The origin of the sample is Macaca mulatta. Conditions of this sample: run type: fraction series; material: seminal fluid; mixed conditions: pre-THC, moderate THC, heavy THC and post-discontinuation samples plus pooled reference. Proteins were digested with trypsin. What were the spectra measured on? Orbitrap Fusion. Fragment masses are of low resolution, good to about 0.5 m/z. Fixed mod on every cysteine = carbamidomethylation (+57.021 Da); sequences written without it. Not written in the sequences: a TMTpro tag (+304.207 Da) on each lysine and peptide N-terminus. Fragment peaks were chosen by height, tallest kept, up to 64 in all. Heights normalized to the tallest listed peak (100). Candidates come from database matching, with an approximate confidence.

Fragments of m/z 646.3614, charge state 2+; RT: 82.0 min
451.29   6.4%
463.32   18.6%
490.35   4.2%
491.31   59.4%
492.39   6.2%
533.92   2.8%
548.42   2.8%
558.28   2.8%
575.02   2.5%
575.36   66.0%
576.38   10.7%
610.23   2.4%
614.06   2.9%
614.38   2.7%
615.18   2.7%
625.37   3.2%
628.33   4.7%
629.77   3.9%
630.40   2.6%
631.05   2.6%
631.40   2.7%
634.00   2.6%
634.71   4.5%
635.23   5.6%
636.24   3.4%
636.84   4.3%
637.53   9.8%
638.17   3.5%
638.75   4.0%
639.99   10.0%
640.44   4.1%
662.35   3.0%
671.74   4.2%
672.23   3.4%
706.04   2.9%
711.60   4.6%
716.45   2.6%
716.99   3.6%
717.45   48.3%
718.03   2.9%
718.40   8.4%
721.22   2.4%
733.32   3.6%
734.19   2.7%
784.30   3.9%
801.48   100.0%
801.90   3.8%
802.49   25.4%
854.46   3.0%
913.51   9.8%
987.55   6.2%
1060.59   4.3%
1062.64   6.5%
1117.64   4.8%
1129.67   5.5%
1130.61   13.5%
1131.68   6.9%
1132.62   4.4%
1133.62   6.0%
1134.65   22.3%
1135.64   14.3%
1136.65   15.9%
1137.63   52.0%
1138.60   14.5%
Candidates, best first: {"WPEPVFGR": "95%"}
Mods: only the fixed ones
Theoretical neutral mass: 1290.7045 Da
Precursor mass error: +2.9 ppm
Intensity explained: 50%
Backbone bonds with an ion: 5 of 7
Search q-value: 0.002
Stretches of unproven order: P2-E3, P4-V5
Peak identities:
- 575.36: y5
- 801.48: y7
- 491.31: b1
- 717.45: b3
- 913.51: b5
- 1060.59: b6
- 1117.64: b7
- 558.28: y5-NH3
- 463.32: a1
- 637.53: precursor-H2O^2+
- 492.39: b1 isotope
- 576.38: y5 isotope